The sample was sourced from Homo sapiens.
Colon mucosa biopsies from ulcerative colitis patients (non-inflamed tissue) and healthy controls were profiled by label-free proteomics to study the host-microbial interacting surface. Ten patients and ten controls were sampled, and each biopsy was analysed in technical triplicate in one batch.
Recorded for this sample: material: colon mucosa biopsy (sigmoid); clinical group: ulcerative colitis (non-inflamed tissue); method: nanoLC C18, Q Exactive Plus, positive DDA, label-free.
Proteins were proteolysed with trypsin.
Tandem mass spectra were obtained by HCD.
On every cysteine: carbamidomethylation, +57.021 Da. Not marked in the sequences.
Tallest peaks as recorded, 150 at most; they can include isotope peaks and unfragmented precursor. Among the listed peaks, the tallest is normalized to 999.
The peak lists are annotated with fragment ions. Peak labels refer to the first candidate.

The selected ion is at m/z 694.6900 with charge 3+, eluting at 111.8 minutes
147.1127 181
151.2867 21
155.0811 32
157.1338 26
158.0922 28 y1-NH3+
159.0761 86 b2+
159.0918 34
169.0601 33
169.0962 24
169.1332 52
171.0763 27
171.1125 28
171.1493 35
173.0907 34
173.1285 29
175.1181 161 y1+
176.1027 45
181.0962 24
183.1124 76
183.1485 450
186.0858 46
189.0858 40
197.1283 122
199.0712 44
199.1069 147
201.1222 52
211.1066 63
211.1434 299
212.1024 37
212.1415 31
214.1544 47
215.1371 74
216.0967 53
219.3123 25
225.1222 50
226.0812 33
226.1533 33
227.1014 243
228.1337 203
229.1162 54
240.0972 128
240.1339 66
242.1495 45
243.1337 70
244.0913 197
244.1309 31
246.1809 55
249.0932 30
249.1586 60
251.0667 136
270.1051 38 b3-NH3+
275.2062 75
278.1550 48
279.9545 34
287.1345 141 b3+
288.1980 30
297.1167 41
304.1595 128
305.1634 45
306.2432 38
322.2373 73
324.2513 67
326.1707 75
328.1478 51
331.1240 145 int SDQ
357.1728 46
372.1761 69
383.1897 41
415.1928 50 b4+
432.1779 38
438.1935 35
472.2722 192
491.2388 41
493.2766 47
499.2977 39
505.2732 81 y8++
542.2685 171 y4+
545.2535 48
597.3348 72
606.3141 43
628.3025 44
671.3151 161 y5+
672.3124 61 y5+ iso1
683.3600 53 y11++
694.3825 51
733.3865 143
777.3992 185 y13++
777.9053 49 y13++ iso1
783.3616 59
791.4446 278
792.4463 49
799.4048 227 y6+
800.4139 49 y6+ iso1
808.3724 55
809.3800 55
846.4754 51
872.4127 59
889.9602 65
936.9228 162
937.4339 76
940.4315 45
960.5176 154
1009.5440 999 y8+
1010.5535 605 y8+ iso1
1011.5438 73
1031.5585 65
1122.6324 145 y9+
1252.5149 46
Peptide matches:
1. TGQQLTSDQLPIKEGYFR isolated at M+1 [fairly confident]
Modifications: none
Calculated mass: 2080.0589 Da
Matched intensity: 34%
Bonds covered: 11 of 17
Precursor neutral mass: 2081.048 Da (M+1 peak)